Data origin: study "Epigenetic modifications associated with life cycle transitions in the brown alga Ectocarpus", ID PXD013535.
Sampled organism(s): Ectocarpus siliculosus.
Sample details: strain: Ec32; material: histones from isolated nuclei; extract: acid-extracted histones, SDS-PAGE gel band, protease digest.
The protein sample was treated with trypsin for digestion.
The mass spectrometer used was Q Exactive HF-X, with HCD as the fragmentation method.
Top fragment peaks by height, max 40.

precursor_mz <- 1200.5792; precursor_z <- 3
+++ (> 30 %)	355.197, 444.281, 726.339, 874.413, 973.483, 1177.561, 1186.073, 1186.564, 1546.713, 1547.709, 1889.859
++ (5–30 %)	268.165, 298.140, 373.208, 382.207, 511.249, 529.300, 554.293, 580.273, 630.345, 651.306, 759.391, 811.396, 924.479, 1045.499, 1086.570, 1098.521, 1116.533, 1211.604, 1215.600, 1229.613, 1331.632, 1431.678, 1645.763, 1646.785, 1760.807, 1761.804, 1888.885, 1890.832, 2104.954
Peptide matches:
1. FSAPEAAAASAAAIPAVNTGADVDTDELVDETGVEPK [probable]
Mods: none | Monoisotopic mass: 3598.7162 Da | Precursor mass error: -0.1 ppm | Share of listed intensity explained: 75% | Bond coverage: 16 of 36 | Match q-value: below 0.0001 | Taxon: Ectocarpus siliculosus | Observed mass: 3598.716 Da
Peak labels: {"internal PAV": 268.165, "internal APE": 298.140, "y3-H2O": 355.197, "y3": 373.208, "internal PAVN": 382.207, "internal PEAAAA": 511.249, "y5": 529.300, "y6": 630.345, "y7": 759.391, "y8": 874.413, "y9": 973.483, "b12": 1045.499, "y10": 1086.570, "b13-H2O": 1098.521, "b13": 1116.533, "y23-NH3²⁺": 1177.561, "y23²⁺": 1186.073, "y23²⁺ isotope": 1186.564, "b14-H2O": 1211.604, "y11": 1215.600, "b14": 1229.613, "y13": 1431.678, "y14": 1546.713, "y14 isotope": 1547.709, "y15": 1645.763, "y16": 1760.807, "y16 isotope": 1761.804, "y18": 1888.885}